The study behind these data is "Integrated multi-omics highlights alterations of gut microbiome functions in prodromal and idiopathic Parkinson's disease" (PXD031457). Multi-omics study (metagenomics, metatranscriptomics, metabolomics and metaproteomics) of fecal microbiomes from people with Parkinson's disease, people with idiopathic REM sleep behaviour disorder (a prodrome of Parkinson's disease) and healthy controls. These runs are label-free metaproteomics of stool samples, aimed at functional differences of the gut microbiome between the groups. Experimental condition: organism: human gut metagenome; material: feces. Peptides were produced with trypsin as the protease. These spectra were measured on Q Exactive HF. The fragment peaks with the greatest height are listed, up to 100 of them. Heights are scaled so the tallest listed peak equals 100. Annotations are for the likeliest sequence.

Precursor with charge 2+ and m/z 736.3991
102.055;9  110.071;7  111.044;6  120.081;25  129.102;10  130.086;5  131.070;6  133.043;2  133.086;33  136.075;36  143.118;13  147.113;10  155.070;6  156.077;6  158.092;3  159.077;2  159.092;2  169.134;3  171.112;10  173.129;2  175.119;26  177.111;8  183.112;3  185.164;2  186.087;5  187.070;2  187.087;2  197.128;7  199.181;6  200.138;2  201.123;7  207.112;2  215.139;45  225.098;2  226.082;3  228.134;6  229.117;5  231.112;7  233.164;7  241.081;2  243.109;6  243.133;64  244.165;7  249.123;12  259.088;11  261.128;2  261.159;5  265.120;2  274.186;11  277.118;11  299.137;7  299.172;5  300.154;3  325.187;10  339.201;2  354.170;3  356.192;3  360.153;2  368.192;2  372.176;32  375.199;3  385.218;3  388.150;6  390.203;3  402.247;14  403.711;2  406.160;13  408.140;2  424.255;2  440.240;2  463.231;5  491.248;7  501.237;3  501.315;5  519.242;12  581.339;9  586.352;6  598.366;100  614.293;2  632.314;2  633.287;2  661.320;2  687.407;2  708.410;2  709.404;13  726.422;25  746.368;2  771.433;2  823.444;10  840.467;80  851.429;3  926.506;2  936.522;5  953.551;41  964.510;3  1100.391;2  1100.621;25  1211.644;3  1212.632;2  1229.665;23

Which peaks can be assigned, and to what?
m/z 175.119: y1 +R
m/z 274.186: y2 +V
m/z 402.247: y3 +Q
m/z 501.315: y4 +V
m/z 598.366: y5 +P
m/z 726.422: y6 +Q
m/z 840.467: y7 +N
m/z 953.551: y8 +L
m/z 1100.621: y9 +F
m/z 1229.665: y10 +E
m/z 243.133: b2 +LE
m/z 372.176: b3 +E
m/z 519.242: b4 +F
m/z 746.368: b6 +LN
m/z 158.092: y1-NH3
m/z 385.218: y3-NH3
m/z 581.339: y5-NH3
m/z 709.404: y6-NH3
m/z 823.444: y7-NH3
m/z 936.522: y8-NH3
m/z 1211.644: y10-H2O
m/z 1212.632: y10-NH3
m/z 354.170: b3-H2O
m/z 501.237: b4-H2O
m/z 215.139: a2
m/z 491.248: a4
m/z 169.134: PV-CO internal
m/z 197.128: PV internal
m/z 200.138: LN-CO internal
m/z 228.134: LN internal
m/z 233.164: FL-CO internal
m/z 241.081: EE-H2O internal
m/z 243.109: NQ internal
m/z 249.123: EF-CO internal
m/z 259.088: EE internal
m/z 261.159: FL internal
m/z 277.118: EF internal
m/z 325.187: QPV internal
m/z 356.192: LNQ internal
m/z 375.199: FLN internal
m/z 388.150: EEF-H2O internal
m/z 390.203: EFL internal
m/z 406.160: EEF internal
m/z 424.255: PVQV internal
m/z 102.055: Imm-E
m/z 120.081: Imm-F

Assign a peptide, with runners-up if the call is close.
LEEFLNQPVQVR
P(correct): 0.99
Runners-up: -

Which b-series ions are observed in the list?
b2, b3, b4 and b6.

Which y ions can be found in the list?
y1, y2, y3, y4, y5, y6, y7, y8, y9 and y10.